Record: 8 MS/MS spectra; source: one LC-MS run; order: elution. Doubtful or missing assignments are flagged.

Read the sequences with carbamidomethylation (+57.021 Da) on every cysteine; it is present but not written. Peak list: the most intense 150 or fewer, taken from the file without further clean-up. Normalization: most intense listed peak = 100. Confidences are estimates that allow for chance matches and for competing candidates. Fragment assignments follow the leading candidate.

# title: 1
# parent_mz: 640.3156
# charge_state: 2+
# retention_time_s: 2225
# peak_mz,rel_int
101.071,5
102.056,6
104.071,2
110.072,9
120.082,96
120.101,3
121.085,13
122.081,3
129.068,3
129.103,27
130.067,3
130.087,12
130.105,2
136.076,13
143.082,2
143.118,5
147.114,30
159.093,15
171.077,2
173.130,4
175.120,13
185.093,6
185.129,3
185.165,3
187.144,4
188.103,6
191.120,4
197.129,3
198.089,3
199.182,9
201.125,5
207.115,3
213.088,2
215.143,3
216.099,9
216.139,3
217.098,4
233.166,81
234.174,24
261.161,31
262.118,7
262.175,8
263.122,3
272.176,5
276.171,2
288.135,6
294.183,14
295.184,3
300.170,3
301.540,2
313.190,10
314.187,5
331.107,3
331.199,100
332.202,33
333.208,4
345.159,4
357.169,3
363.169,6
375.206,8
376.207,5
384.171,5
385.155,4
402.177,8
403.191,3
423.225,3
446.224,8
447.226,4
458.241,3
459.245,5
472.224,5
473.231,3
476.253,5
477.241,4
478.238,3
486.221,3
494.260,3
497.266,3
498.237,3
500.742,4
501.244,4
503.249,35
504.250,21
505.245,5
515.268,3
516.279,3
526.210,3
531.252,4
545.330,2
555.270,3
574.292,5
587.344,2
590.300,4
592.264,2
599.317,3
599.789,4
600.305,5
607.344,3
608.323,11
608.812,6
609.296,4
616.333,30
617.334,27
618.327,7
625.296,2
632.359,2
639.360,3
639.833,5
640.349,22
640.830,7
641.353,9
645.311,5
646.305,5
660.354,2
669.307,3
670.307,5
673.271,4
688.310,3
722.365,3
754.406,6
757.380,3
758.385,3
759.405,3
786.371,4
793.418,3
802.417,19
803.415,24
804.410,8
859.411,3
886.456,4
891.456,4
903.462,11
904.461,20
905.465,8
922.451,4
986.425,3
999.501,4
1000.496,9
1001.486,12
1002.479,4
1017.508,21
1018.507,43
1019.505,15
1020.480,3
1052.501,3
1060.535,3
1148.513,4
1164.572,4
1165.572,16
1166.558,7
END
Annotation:
mz,ion
147.114,y1 +K
294.183,y2 +F
423.225,y3 +E
494.260,y4 +A
607.344,y5 +I
754.406,y6 +F
891.456,y7 +H
526.210,b4
673.271,b5 +F
786.371,b6 +I
986.425,b8 +AE
129.103,y1-18
130.087,y1-17
276.171,y2-18
476.253,y4-18
477.241,y4-17
722.365,b6-64
102.056,imm. E
110.072,imm. H
120.082,imm. F
121.085,imm. F M+1
130.105,y1-18 M+1
295.184,y2 M+1
Putative peptide: (+27.99)-M(+15.99)VNHFIAEFK (35%)

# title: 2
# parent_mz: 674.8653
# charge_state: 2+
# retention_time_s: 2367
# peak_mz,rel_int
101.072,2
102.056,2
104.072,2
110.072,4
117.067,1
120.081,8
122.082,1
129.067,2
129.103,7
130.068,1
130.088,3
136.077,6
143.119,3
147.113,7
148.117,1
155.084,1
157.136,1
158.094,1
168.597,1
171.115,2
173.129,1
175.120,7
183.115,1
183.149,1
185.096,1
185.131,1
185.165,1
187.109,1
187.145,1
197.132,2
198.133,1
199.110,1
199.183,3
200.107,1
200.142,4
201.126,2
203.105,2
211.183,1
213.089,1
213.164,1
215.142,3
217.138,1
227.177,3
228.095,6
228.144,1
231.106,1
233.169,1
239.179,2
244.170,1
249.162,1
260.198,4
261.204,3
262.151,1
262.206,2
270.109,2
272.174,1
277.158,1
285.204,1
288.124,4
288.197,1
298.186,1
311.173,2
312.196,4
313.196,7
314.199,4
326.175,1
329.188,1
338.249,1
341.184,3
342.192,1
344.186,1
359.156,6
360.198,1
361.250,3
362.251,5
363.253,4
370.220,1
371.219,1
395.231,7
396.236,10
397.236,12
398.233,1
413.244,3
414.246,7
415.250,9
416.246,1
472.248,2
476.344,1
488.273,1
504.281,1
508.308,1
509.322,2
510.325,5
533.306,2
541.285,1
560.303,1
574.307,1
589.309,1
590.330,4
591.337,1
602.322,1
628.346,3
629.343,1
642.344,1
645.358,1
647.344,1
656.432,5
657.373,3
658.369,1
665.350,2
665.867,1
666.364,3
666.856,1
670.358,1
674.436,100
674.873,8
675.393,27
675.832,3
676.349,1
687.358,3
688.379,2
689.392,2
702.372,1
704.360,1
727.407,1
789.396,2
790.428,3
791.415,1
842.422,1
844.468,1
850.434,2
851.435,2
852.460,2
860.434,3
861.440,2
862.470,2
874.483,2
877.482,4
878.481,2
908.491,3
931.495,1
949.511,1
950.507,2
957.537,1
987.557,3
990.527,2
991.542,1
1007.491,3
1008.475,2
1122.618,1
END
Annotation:
mz,ion
175.120,y1 +R
262.151,y2 +S
533.306,y5 +SAI
590.330,y6 +G
689.392,y7 +V
790.428,y8 +T
877.482,y9 +S
288.124,b3 +(+27.99)-TSA
359.156,b4 +A
472.248,b5 +L
158.094,y1-17
860.434,y9-17
270.109,b3-18
102.056,a1
665.867,precursor-18^2+
591.337,y6 M+1
861.440,y9-17 M+1
878.481,y9 M+1
Putative peptide: (+27.99)-TSAALSTVGSAISR (40%)

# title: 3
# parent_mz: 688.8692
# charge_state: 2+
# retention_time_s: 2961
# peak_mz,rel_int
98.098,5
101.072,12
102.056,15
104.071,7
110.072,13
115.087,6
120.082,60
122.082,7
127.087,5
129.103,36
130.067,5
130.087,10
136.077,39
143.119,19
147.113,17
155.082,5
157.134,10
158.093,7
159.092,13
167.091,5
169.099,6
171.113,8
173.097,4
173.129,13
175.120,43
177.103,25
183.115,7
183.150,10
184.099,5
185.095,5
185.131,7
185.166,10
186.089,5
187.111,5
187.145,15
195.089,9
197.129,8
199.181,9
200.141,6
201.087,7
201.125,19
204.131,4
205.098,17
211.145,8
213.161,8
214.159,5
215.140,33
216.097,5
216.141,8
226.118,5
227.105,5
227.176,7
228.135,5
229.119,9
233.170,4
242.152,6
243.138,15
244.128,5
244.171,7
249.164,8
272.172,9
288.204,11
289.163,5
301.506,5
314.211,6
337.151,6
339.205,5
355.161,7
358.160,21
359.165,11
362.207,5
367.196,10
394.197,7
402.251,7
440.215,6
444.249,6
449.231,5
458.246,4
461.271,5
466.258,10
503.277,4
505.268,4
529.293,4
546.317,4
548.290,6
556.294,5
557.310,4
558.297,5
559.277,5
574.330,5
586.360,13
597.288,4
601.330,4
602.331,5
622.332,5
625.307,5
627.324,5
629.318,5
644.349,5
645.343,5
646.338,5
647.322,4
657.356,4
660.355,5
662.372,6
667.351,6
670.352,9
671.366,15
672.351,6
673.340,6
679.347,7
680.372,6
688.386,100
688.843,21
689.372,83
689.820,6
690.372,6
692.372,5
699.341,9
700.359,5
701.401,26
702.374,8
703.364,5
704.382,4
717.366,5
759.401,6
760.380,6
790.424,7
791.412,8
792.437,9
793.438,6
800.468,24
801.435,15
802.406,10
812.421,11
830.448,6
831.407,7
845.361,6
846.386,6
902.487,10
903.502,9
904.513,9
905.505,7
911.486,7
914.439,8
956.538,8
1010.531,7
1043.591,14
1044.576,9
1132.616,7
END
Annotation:
mz,ion
175.120,y1 +R
289.163,y2 +N
402.251,y3 +L
701.401,y6 +DAI
800.468,y7 +V
1043.591,y9 +SK(+27.99)
660.355,y11^2+ +FE
205.098,b2 +GF
158.093,y1-17
845.361,b8-17
177.103,a2
102.056,imm. E
120.082,imm. F
Putative peptide: GFESK(+27.99)VDAILNR (85%) or GFES(+27.99)KVDAILNR (5%)
Chemical formula: C60H97N17O20 | Explained intensity: 17% | Cleavages seen: 8 of 11

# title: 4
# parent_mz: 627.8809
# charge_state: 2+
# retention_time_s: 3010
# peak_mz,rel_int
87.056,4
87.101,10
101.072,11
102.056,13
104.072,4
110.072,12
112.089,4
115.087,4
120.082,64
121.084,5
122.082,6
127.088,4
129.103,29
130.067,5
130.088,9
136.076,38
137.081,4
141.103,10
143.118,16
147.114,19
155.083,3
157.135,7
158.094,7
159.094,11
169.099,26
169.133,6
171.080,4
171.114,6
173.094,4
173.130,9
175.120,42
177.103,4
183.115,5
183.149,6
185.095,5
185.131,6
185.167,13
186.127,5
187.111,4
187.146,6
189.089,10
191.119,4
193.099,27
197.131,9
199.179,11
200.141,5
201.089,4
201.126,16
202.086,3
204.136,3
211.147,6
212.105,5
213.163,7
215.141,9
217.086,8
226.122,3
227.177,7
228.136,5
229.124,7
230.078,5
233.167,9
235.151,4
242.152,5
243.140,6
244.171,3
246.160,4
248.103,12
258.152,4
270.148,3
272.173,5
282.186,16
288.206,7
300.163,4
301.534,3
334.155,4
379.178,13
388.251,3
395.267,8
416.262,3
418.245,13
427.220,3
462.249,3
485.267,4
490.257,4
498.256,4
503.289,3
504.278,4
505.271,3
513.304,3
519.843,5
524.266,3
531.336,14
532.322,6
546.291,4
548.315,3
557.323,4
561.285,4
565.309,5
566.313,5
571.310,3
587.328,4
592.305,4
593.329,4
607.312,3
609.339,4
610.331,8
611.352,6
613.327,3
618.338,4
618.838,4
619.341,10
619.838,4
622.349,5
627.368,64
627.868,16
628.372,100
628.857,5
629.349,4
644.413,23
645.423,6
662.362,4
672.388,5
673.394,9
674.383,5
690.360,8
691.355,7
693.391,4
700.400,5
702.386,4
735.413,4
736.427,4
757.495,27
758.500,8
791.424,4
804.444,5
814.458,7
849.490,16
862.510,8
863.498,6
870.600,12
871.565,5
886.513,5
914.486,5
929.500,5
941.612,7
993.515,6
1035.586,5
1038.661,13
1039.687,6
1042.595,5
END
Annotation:
mz,ion
175.120,y1 +R
246.160,y2 +A
418.245,y4 +TA
531.336,y5 +L
644.413,y6 +L
757.495,y7 +L
941.612,y9 +AI
1038.661,y10 +P
519.843,y10^2+
217.086,b2 +SQ(+0.98)
498.256,b5 +PAI
611.352,b6 +L
158.094,y1-17
300.163,y3-17
593.329,b6-18
189.089,a2
112.089,imm. R-17
758.500,y7 M+1
Putative peptide: SQ(+0.98)PAILLLTAAR (98%)
Chemical formula: C56H99N15O17 | Explained intensity: 15% | Cleavages seen: 8 of 11

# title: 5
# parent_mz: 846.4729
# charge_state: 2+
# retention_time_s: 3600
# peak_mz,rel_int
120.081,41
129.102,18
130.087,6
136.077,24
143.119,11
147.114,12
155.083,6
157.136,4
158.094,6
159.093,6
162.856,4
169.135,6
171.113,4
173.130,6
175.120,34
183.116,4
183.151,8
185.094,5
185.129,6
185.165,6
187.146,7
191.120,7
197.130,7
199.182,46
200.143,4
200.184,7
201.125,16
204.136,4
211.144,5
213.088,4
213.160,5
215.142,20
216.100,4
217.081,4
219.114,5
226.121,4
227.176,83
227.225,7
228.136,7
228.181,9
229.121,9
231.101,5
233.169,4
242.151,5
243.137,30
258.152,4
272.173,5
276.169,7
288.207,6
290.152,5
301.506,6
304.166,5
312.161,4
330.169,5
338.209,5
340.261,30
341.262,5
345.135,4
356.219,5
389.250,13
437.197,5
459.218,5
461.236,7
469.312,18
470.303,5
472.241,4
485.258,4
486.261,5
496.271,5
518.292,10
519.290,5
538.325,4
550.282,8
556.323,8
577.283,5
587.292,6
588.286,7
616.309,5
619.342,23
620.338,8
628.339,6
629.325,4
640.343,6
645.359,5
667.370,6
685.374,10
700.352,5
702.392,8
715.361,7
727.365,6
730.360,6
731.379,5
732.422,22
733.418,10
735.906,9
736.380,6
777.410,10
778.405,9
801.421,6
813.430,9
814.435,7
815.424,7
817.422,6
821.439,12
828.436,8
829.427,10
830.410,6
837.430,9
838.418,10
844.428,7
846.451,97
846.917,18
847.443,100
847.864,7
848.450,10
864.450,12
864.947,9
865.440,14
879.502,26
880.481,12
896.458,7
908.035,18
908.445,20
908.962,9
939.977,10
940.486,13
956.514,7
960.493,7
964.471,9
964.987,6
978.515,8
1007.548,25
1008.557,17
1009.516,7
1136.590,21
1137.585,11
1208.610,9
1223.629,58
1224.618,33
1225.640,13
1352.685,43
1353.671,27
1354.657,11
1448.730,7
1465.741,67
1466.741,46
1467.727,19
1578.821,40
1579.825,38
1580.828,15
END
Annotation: nothing assigned
Putative peptide: unidentified

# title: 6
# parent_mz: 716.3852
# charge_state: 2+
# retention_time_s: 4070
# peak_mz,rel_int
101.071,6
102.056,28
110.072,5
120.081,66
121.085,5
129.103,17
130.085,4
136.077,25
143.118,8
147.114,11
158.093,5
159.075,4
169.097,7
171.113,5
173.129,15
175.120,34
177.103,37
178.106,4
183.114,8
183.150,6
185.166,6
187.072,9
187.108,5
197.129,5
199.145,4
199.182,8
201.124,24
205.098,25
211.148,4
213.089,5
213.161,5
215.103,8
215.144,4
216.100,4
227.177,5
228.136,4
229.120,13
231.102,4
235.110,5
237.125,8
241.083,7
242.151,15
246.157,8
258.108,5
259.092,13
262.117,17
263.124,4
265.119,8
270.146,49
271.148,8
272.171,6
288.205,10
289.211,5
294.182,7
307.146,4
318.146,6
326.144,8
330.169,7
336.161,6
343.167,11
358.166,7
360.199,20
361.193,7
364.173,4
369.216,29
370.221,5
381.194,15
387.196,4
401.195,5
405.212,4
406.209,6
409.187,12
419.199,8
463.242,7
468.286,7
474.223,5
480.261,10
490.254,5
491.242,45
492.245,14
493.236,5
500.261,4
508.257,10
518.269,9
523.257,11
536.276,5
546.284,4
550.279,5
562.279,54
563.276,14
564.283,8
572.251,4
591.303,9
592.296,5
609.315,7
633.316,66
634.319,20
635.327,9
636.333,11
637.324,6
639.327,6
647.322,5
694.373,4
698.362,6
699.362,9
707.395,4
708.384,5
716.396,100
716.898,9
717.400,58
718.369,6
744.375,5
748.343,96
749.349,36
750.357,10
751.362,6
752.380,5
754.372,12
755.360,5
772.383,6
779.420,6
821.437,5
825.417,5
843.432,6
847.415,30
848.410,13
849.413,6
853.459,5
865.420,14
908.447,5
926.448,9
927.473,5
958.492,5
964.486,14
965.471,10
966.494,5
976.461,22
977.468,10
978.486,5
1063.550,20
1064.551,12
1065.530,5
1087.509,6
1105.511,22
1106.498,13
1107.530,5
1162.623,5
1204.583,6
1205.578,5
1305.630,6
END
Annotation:
mz,ion
147.114,y1 +K
294.182,y2 +F
523.257,y5 +GGD
636.333,y6 +L
865.420,y8 +ND
964.486,y9 +V
1063.550,y10 +V
1162.623,y11 +V
270.146,b3 +(+27.99)-GAL
369.216,b4 +V
468.286,b5 +V
129.103,y1-18
130.085,y1-17
847.415,y8-18
474.223,y9-17^2+
242.151,a3
120.081,imm. F
121.085,imm. F M+1
271.148,b3 M+1
370.221,b4 M+1
1064.551,y10 M+1
Putative peptide: (+27.99)-GALVVVNDLGGDFK (80%)

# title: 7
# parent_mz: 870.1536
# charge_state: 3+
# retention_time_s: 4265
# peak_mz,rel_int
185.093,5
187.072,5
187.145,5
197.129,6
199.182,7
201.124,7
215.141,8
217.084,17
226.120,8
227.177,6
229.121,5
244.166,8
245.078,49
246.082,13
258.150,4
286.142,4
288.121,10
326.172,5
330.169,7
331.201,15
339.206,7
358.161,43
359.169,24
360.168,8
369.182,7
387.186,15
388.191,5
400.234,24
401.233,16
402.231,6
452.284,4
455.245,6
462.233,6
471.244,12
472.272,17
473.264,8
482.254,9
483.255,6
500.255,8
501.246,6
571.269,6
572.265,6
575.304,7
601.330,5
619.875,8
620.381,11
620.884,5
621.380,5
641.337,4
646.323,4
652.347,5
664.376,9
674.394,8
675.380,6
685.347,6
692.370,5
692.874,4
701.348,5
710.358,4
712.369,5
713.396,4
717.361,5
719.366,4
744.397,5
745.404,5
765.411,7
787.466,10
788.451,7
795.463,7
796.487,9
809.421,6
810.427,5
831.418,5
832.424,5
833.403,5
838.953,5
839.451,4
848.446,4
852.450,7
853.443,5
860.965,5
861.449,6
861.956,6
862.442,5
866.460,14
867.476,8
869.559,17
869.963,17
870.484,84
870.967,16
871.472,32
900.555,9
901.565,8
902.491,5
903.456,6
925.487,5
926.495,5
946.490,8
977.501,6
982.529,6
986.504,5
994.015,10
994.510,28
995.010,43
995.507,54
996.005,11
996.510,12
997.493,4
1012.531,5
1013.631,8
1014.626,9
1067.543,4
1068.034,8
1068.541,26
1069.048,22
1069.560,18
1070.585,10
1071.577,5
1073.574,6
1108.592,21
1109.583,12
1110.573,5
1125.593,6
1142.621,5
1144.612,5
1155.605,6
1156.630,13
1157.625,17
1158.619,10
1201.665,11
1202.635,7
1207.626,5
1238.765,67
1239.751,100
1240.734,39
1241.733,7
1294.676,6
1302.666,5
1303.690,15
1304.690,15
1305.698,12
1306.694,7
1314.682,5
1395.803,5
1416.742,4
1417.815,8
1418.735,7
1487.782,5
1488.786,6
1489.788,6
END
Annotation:
mz,ion
244.166,y2 +PK
331.201,y3 +S
664.376,y6 +SFV
765.411,y7 +T
866.460,y8 +T
1108.592,y10 +IE
1294.676,y12 +SV
1073.574,b9
1144.612,b10 +A
1201.665,b11 +G
601.330,b11^2+
848.446,y8-18
977.501,y9-18
692.370,b13-18^2+
692.874,b13-18^2+ M+1
Putative peptide: IK(+14.02)LIDM(+15.99)LSEAGLSVIETTSFVSPK (25%) or IKLIDM(+15.99)LSE(+14.02)AGLSVIETTSFVSPK (5%) or IKLID(+14.02)M(+15.99)LSEAGLSVIETTSFVSPK (5%)

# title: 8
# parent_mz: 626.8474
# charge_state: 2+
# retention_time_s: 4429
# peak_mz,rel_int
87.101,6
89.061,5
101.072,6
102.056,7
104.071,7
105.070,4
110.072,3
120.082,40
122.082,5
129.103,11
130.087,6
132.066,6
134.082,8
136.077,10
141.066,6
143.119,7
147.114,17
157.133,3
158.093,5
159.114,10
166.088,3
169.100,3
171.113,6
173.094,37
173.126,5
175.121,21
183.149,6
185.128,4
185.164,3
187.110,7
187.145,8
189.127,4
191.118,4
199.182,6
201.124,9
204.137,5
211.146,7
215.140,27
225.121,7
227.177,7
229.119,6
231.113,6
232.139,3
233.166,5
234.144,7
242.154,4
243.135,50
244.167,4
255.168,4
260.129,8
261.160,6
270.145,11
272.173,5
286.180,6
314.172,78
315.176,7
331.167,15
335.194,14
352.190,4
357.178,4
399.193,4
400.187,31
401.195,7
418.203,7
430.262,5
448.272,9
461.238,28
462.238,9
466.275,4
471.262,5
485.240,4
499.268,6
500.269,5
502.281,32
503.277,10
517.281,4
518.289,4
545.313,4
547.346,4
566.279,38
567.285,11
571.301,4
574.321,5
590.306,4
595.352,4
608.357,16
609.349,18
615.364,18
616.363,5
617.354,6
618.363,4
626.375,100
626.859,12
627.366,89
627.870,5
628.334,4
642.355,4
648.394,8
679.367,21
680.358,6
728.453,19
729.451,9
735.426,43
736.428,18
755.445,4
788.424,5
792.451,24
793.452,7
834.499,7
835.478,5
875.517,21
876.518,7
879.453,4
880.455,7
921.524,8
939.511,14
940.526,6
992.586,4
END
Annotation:
mz,ion
175.121,y1 +R
566.279,y4 +PM(+15.99)F
679.367,y5 +L
792.451,y6 +L
939.511,y7 +F
243.135,b2 +(+27.99)-TI
314.172,b3 +A
461.238,b4 +F
574.321,b5 +L
158.093,y1-17
502.281,y4-64
615.364,y5-64
875.517,y7-64
225.121,b2-18
102.056,a1
215.140,a2
286.180,a3
471.262,int(LLPM(+15.99))
120.082,imm. F
315.176,b3 M+1
462.238,b4 M+1
567.285,y4 M+1
616.363,y5-64 M+1
793.452,y6 M+1
876.518,y7-64 M+1
Putative peptide: (+27.99)-TIAFLLPM(+15.99)FR (70%) or (+27.99)-TIAFLLP(+15.99)MFR (20%)

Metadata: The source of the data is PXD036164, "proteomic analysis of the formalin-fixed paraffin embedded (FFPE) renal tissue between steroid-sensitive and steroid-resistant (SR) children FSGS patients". The sample material stems from Homo sapiens. Digestion was done with trypsin. Instrument used: Q Exactive HF. Fragmentation used: HCD.